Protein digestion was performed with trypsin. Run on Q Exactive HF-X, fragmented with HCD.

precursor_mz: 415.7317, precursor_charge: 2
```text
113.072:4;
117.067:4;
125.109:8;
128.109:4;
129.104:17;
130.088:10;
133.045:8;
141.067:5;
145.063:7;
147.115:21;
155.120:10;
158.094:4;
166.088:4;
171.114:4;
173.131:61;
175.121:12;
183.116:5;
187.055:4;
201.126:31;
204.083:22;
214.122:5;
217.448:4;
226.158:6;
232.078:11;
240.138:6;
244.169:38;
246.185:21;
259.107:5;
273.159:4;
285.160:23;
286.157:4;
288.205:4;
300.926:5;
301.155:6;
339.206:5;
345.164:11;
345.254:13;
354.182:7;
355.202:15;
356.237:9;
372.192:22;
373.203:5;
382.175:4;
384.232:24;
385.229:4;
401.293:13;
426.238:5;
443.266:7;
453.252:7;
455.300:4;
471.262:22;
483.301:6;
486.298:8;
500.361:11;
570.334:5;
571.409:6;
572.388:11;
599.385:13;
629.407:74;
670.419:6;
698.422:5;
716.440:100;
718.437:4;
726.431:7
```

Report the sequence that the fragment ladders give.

For precursor m/z 415.7317 and charge 2+: neutral mass 829.449 Da.

Beginning at water plus a proton (19.018), read the y ions from the C-terminus:
y1 147.115: +128.097 = K
y2 244.169: +97.054 = P
y4 486.298: +242.129 = a mass that would fit E + L/I, or K + N
y5 599.385: +113.087 = L/I
y6 670.419: +71.034 = A
From the end of the y ladder to the whole peptide (MH+): 160.04 = C(+57.02)

b ladder (N-terminus first), start = proton (1.007):
b2 232.078: +231.071 = a mass that would fit A + C(+57.02)
b3 345.164: +113.086 = L/I

Reading, N- to C-terminus: C[Carbamidomethyl]AL[242.129 Da]PK (unresolved stretches are given as masses). Read L as L or I.

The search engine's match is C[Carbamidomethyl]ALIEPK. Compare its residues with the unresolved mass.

242.129: IE, 242.127 by calculation
Calculated mass 829.437 Da; observed 829.449 Da.

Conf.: 0.99
Labelled peaks: 129.104 is y1-H2O; 130.088 is y1-NH3; 133.045 is a1; 147.115 is y1; 204.083 is a2; 226.158 is y2-H2O; 232.078 is b2; 244.169 is y2; 345.164 is b3; 355.202 is y3-H2O; 486.298 is y4; 599.385 is y5; 670.419 is y6